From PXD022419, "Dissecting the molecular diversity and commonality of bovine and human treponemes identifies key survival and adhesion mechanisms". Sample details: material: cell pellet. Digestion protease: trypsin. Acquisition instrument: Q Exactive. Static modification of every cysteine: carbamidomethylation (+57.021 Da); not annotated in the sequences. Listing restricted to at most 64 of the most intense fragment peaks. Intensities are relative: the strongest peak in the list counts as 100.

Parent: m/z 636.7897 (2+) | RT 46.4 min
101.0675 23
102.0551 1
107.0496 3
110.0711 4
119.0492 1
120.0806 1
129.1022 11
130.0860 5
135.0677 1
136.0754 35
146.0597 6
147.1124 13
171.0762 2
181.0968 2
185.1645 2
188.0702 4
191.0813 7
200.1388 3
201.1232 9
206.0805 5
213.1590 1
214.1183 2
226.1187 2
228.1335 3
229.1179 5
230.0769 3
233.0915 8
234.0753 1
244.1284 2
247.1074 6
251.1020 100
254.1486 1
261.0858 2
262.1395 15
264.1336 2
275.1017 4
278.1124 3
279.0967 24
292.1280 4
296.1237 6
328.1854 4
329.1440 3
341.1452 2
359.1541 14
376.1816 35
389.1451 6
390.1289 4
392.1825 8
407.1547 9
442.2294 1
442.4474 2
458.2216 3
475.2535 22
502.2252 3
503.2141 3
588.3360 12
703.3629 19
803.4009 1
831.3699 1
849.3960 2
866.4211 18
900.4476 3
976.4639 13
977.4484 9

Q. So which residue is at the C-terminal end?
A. The residue is lysine (K).

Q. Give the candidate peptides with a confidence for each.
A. DYQYDIVNDK (near certain, 99%)

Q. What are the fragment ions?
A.
y1-H2O	129.1022
y1-NH3	130.0860
Imm-Y	136.0754
y1	147.1124
internal IV-CO	185.1645
internal DI-CO	201.1232
internal IV	213.1590
internal VN	214.1183
internal DI	229.1179
internal ND	230.0769
y2-H2O	244.1284
a2	251.1020
b2-H2O	261.0858
y2	262.1395
internal YQ-CO	264.1336
b2	279.0967
internal YQ	292.1280
internal DIV	328.1854
internal VND	329.1440
y3-NH3	359.1541
y3	376.1816
b3-H2O	389.1451
b3-NH3	390.1289
internal YDI	392.1825
b3	407.1547
internal DIVN	442.2294
y4-NH3	458.2216
y4	475.2535
y5	588.3360
y6	703.3629
y7-NH3	849.3960
y7	866.4211
y8-H2O	976.4639
y8-NH3	977.4484

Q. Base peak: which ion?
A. For m/z 251.1020, the assignment is a2: the first 2 residues (DY), charge 1+, minus CO.

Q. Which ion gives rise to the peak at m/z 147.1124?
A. That peak, m/z 147.1124, is y1: the last residue (K), charge 1+.

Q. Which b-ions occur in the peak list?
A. b2 and b3.

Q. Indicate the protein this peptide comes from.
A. Large ribosomal subunit protein bL25 (rplY, A0AA87TEQ7, Treponema medium), residues 78 to 87.